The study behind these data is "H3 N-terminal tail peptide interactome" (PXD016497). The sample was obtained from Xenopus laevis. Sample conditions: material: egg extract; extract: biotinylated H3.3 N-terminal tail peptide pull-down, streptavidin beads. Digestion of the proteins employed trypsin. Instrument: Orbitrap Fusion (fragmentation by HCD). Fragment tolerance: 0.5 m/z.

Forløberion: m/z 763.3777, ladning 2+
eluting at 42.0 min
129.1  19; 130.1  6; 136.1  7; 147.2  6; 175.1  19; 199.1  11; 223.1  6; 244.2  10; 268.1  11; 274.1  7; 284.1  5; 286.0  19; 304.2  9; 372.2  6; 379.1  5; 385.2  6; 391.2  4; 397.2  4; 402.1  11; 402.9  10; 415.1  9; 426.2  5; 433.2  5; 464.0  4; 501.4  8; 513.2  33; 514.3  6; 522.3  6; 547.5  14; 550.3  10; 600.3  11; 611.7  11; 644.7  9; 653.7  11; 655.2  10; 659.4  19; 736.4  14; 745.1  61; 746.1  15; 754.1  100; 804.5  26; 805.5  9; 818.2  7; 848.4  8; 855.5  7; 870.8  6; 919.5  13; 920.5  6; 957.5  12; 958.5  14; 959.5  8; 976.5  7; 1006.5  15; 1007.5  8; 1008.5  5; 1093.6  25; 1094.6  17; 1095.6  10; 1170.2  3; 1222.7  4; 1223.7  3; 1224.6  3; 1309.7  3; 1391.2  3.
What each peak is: [(175.1, "y1"), (274.1, "y2"), (402.1, "y3"), (501.4, "y4"), (600.3, "y5"), (804.5, "y7"), (919.5, "y8"), (1006.5, "y9"), (1093.6, "y10"), (547.5, "y10++"), (1222.7, "y11"), (611.7, "y11++"), (1309.7, "y12"), (655.2, "y12++"), (304.2, "b3"), (433.2, "b4"), (385.2, "y3-NH3"), (199.1, "b2-H2O"), (286.0, "b3-H2O"), (415.1, "b4-H2O"), (754.1, "parent-H2O++"), (805.5, "y7 M+1"), (920.5, "y8 M+1"), (1007.5, "y9 M+1"), (1094.6, "y10 M+1"), (1223.7, "y11 M+1")]
Best candidate: [Acetyl]-SSSESSDGFVVKVR
Conf.: 99%
Alternatives: none
Elemental formula: C64H104N18O25
Calculated mass: 1524.7420 Da
Precursor neutral mass: 1524.741 Da